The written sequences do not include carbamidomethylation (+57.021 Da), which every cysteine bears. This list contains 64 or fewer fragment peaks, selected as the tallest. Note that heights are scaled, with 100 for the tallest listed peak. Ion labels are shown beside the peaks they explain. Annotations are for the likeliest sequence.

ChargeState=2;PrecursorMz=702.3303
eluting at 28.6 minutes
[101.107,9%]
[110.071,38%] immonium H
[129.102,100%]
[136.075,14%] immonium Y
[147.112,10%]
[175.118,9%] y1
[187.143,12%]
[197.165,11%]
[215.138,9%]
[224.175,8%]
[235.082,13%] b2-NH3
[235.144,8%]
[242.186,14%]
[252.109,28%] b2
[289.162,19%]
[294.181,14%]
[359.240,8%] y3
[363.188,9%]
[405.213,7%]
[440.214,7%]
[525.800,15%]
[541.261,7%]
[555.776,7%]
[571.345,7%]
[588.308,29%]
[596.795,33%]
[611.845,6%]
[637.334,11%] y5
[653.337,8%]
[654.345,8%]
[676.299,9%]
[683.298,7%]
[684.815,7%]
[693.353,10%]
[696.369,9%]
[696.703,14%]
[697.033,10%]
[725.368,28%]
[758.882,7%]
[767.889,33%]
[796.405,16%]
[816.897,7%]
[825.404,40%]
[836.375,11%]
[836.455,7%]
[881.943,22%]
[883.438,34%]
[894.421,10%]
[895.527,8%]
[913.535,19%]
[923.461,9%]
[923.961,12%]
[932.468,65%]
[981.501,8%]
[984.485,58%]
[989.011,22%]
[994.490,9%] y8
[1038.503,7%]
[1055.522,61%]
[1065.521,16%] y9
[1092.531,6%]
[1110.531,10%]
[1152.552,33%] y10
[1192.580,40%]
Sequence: NHSAEIDYDLAR - near certain
Chemical formula: C59H90N18O22
Theoretical neutral mass: 1402.6477 Da
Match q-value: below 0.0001
Neutral mass: 1402.646 Da
Residues whose order the peaks leave open: N1-H2, E5-D7, Y8-D9, L10-A11
Probably mixed in: KLTLDGATIHATSAHGLENR, charge 3, m/z 702.37; its peaks: b2 242.186, y2 289.162, b5 571.345, y5 588.308, y6 725.368, y7 796.405, y8 883.438, b9 913.535, y9 984.485, y10 1055.522, y11 1192.580

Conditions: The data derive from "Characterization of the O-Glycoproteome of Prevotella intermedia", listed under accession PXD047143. The sample was taken from Prevotella intermedia ATCC 25611 = DSM 20706. Experimental condition: strain: ATCC 25611. The enzyme used for digestion was trypsin. Measured on Orbitrap Fusion Lumos.